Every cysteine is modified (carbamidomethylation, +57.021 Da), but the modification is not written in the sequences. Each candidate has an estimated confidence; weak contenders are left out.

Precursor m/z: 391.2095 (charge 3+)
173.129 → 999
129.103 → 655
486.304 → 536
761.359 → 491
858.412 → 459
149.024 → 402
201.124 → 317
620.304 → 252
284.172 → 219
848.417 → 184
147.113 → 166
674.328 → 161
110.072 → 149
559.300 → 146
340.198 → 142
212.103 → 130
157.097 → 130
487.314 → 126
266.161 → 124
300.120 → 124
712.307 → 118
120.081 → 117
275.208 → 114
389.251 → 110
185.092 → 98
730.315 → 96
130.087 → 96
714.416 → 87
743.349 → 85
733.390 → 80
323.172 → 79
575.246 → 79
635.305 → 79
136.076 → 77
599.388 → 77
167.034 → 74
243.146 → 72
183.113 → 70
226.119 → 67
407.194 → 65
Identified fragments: 147.11 -> y1+ | 284.17 -> y2+ | 559.30 -> y4+ | 674.33 -> y5+ | 761.36 -> y6+ | 858.41 -> y7+ | 201.12 -> b2+ | 129.10 -> y1-H2O+ | 130.09 -> y1-NH3+ | 266.16 -> y2-H2O+ | 743.35 -> y6-H2O+ | 183.11 -> b2-H2O+ | 173.13 -> a2+ | 157.10 -> int(PS-CO) | 185.09 -> int(PS) | 300.12 -> int(PSD) | 575.25 -> int(PSDFQ) | 712.31 -> int(PSDFQH) | 110.07 -> Imm-H | 120.08 -> Imm-F
Best candidate: ISLPSDFQHK
P(correct): 99%
Chemical formula: C53H82N14O16 | Calculated monoisotopic mass: 1170.6033 Da | Explained intensity: 63% | Cleavages seen: 7 of 9 | Measured neutral mass: 1170.607 Da | Residues whose order the peaks leave open: I1-S2, F7-Q8

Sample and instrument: The sample comes from Homo sapiens. Experimental condition: strain: HEK293T; material: cells; method: Q Exactive, data-dependent MS/MS. Digestion was done with trypsin. Frag. method: HCD.